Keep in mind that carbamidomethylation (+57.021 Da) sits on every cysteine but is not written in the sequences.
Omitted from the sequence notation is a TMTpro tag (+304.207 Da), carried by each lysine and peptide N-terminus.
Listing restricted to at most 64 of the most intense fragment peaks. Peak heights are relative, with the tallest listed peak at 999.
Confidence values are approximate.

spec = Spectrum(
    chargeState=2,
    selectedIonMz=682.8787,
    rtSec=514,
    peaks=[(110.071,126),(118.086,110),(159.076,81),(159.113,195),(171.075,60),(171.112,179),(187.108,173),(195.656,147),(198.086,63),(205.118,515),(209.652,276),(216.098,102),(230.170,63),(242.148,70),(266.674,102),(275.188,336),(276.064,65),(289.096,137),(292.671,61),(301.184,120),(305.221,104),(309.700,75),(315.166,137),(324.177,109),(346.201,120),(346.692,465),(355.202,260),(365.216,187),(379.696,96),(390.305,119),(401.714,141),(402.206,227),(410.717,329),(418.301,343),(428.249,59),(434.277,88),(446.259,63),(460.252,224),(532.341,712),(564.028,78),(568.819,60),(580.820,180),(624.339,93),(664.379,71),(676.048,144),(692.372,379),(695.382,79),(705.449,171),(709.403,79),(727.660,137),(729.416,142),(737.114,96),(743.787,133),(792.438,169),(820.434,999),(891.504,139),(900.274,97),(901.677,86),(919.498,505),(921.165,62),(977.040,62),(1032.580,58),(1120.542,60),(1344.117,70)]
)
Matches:
- LNCQVIGASV (99%)
PTMs: only the fixed ones; Elemental formula: C52[13C]7H102N14[15N]2O18S; Calculated monoisotopic mass: 1363.7454 Da; Intensity explained: 44%; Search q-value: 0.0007; Taxon: Homo sapiens; Specificity: one end was not made by the enzyme; Order not fixed by the main ion series: G7-A8
Assigned peaks: 118.09 y(1), 187.11 y(2)-H2O, 198.09 internal GAS-H2O, 205.12 y(2), 216.10 internal GAS, 242.15 internal IGA, 315.17 y(4)-H2O, 390.31 a(1), 418.30 b(1), 428.25 y(5)-H2O, 446.26 y(5), 532.34 b(2), 664.38 a(3), 692.37 b(3), 792.44 a(4), 820.43 b(4), 891.50 a(5), 919.50 b(5), 1032.58 b(6)

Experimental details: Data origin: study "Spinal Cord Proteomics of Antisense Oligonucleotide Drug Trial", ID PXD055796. The sample derives from Homo sapiens. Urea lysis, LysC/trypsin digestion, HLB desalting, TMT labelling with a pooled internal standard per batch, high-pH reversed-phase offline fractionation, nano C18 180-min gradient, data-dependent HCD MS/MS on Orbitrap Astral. The proteins had been digested by trypsin. MS instrument: Orbitrap Astral | fragmentation: HCD.